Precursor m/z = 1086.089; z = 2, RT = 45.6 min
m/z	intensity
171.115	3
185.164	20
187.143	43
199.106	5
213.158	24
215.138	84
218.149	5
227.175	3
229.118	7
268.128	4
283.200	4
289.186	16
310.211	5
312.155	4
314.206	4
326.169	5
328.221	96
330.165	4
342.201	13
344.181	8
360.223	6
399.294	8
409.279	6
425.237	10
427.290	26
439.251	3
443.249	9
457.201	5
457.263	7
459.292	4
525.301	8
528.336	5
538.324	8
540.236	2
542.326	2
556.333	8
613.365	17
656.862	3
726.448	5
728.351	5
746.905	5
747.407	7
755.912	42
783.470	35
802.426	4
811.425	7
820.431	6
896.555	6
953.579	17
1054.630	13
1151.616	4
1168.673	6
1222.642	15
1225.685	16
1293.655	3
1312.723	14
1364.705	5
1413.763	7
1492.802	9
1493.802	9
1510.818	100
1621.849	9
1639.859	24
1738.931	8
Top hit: TILVEPTSGNTGIGLAM(+57.02)VAAAK
P(correct): 0.35
Measured neutral mass: 2170.163 Da
Identified fragments:
171.115	3	?
185.164	20	?
187.143	43	a2
199.106	5	?
213.158	24	?
215.138	84	b2
218.149	5	y2
227.175	3	?
229.118	7	?
268.128	4	?
283.200	4	?
289.186	16	y3
310.211	5	b3-H2O
312.155	4	?
314.206	4	?
326.169	5	int VEP
328.221	96	b3
330.165	4	?
342.201	13	int LVE
344.181	8	?
360.223	6	y4
399.294	8	a4
409.279	6	b4-H2O
425.237	10	?
427.290	26	b4
439.251	3	int LVEP
443.249	9	?
457.201	5	int PTSGN
457.263	7	?
459.292	4	y5
525.301	8	?
528.336	5	a5
538.324	8	b5-H2O
540.236	2	?
542.326	2	?
556.333	8	b5
613.365	17	?
656.862	3	?
726.448	5	?
728.351	5	?
746.905	5	?
747.407	7	?
755.912	42	?
783.470	35	?
802.426	4	?
811.425	7	?
820.431	6	?
896.555	6	?
953.579	17	?
1054.630	13	?
1151.616	4	?
1168.673	6	?
1222.642	15	?
1225.685	16	?
1293.655	3	?
1312.723	14	?
1364.705	5	?
1413.763	7	?
1492.802	9	?
1493.802	9	?
1510.818	100	?
1621.849	9	?
1639.859	24	?
1738.931	8	?

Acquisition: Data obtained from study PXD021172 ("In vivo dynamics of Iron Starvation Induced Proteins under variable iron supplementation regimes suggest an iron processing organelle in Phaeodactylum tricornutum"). This sample is of Phaeodactylum tricornutum origin. Experimental condition: material: cells. Digestion enzyme: trypsin. Acquired on Q Exactive Plus.